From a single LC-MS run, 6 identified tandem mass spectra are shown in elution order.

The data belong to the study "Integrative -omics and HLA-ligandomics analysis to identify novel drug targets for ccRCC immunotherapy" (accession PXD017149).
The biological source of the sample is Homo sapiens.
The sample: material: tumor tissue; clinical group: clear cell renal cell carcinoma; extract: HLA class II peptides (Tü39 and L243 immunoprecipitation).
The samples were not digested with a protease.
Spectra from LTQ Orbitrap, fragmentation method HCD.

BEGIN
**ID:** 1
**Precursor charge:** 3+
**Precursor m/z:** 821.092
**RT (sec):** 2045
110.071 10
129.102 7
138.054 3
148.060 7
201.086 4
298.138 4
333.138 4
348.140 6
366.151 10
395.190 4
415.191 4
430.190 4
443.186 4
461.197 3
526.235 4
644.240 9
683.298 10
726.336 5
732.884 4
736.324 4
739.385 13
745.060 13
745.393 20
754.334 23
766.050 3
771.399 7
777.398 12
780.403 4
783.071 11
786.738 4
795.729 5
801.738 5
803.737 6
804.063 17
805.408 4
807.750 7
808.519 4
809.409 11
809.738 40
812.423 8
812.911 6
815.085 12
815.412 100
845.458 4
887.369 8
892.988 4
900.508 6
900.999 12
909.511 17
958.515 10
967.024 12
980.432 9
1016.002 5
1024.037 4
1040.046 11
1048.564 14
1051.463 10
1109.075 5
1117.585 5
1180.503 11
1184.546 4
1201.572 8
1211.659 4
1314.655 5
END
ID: NNHYDKILAHSRIRGRDQGPN (strong, 90%)
Monoisotopic mass: 2460.2483 Da
Protein's organism: Homo sapiens
Marked peaks: imm(H) 110.071, b3-H2O 348.140, b3 366.151, y4 415.191, b5 644.240, y19+++ 745.060, y19+++ iso1 745.393, y14-NH3++ 780.403, y20+++ 783.071, prec-H2O+++ 815.085, prec-NH3+++ 815.412, y15++ 845.458, y16-H2O++ 900.508, y16-NH3++ 900.999, y16++ 909.511, y17-NH3++ 958.515, y17++ 967.024, b17++ 1024.037, y18-NH3++ 1040.046, y18++ 1048.564
Looks chimeric with: PPAENSSAPEAEQGGAE (2+, m/z 820.86): y1 148.060, y4 333.138, b4 395.190, y5 461.197, b7 683.298, b8 754.334, y9 887.369, b10 980.432, b11 1051.463, b12 1180.503

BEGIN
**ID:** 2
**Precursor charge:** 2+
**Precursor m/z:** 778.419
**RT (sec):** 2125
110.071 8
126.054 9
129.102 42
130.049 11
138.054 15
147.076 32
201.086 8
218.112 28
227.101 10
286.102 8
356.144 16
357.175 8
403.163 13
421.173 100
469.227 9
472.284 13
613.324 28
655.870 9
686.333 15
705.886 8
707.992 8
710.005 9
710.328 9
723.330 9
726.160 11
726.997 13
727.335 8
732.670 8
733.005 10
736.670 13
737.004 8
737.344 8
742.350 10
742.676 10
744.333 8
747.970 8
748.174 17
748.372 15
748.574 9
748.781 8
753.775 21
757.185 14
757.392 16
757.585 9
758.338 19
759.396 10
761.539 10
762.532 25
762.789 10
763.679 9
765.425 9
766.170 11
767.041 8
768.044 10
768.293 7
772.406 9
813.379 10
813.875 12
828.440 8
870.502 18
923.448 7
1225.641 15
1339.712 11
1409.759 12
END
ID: KQSKPVTTPEEIAQ (strong, 90%)
Monoisotopic mass: 1554.8253 Da
Protein's organism: Homo sapiens
Marked peaks: y1-NH3 130.049, y1 147.076, y2-NH3 201.086, y2 218.112, internal-PEE 356.144, internal-PEEI 469.227, b4 472.284, b11++ 613.324, y6 686.333, b8 870.502, b11 1225.641, b13 1409.759

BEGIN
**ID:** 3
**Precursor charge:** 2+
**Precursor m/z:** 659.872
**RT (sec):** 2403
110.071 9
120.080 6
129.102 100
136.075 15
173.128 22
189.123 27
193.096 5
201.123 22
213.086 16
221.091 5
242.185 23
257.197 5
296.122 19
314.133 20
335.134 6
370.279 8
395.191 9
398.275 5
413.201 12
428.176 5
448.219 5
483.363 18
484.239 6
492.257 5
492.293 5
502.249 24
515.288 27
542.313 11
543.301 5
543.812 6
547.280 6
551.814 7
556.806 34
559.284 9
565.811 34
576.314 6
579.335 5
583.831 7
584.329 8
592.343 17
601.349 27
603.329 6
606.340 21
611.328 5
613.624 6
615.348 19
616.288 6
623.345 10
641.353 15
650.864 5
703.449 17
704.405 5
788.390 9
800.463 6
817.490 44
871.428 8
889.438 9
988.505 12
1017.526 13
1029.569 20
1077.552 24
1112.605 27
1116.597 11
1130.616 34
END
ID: IKKIGYNPDTVA (very strong, 99%)
Monoisotopic mass: 1317.7293 Da
Marked peaks: imm(Y) 136.075, internal-TV-CO 173.128, y2 189.123, internal-GY-CO 193.096, internal-TV 201.123, internal-PD 213.086, internal-GY 221.091, b2 242.185, internal-KK 257.197, internal-PDT-H2O 296.122, internal-PDT 314.133, internal-GYN 335.134, b3 370.279, internal-PDTV 413.201, internal-NPDT 428.176, internal-IGYN 448.219, b4 483.363, y5-H2O 484.239, y5 502.249, b9++ 515.288, b10-H2O++ 556.806, b10++ 565.811, y11++ 603.329, b11-H2O++ 606.340, b11++ 615.348, y6 616.288, prec-H2O++ 650.864, b6 703.449, b7-NH3 800.463, b7 817.490, b9 1029.569, y10 1077.552, b10-H2O 1112.605, b10 1130.616

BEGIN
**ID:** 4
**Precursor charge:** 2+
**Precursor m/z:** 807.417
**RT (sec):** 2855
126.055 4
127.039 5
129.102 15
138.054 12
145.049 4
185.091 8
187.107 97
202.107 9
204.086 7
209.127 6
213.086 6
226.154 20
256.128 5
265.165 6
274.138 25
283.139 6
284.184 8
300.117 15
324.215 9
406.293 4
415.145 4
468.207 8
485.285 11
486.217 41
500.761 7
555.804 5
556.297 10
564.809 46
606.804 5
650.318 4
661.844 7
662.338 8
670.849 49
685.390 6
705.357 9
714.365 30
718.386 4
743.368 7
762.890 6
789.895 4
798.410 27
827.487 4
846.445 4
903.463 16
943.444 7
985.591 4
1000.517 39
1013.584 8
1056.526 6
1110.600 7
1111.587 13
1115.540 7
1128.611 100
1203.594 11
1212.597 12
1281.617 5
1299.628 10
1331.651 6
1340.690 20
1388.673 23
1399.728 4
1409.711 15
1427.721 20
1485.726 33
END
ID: KPGQFIRSVDPDSPA (very strong, 99%)
Monoisotopic mass: 1612.8209 Da
Protein's organism: Homo sapiens
Marked peaks: internal-SP 185.091, y2 187.107, b2-NH3 209.127, internal-DP 213.086, b2 226.154, y3-H2O 256.128, b3-H2O 265.165, y3 274.138, internal-PGQ 283.139, internal-PDS 300.117, internal-DPDS 415.145, y5-H2O 468.207, y5 486.217, b10-H2O++ 555.804, b10-NH3++ 556.297, b10++ 564.809, b12-H2O++ 661.844, b12-NH3++ 662.338, b12++ 670.849, b13-H2O++ 705.357, b13++ 714.365, y14++ 743.368, b14++ 762.890, prec-H2O++ 798.410, b7 827.487, y9 943.444, a9 985.591, b9 1013.584, y10 1056.526, b10-H2O 1110.600, b10-NH3 1111.587, b10 1128.611, y11 1203.594, y12 1331.651, b12 1340.690, y13 1388.673, a13 1399.728, b13-H2O 1409.711, b13 1427.721, y14 1485.726

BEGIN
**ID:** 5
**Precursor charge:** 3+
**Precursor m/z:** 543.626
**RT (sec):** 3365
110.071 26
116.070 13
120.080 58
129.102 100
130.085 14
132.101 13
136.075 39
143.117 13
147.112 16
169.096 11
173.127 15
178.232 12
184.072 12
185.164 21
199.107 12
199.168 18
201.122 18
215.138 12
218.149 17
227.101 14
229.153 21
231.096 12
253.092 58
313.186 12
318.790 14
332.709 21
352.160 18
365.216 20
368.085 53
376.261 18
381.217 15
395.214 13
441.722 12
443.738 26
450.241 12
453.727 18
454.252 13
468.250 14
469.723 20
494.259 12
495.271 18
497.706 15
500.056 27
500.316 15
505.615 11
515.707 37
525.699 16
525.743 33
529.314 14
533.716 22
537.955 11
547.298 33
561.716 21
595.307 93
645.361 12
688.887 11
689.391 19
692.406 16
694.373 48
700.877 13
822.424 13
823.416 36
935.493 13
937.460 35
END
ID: DHVKLVNEVTEFAK (very strong, 99%)
Monoisotopic mass: 1627.8570 Da
Protein's organism: Homo sapiens
Marked peaks: imm(H) 110.071, imm(F) 120.080, y1-H2O 129.102, y1-NH3 130.085, y1 147.112, y2-NH3 201.122, y2 218.149, b2 253.092, b3 352.160, y3 365.216, b7-NH3++ 395.214, b8++ 468.250, y4 494.259, y5 595.307, y12++ 688.887, y12++ iso1 689.391, b6 692.406, y6 694.373, y7 823.416, b8 935.493, y8 937.460

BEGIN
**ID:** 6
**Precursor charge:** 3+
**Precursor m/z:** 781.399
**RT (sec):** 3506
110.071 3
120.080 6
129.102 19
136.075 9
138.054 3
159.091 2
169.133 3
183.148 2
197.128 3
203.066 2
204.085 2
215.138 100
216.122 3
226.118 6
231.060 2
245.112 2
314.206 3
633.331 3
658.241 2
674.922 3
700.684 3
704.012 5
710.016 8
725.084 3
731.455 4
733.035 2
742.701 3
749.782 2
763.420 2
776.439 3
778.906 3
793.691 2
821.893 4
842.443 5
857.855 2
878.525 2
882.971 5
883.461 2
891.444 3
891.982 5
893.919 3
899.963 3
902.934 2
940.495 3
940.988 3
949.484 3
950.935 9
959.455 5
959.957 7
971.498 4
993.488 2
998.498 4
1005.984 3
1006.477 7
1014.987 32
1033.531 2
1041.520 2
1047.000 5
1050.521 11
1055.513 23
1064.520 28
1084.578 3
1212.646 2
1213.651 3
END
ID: DDDGTGQKQIWRIEGSNKVPV (strong, 90%)
Monoisotopic mass: 2341.1662 Da
Protein's organism: Homo sapiens
Marked peaks: imm(W) 159.091, y2-H2O 197.128, a2 203.066, y2 215.138, b2 231.060, y3 314.206, y13++ 763.420, b14++ 821.893, b16++ 893.919, b17++ 950.935, b18-H2O++ 1005.984, b18-NH3++ 1006.477, b18++ 1014.987, b19-H2O++ 1055.513, b19++ 1064.520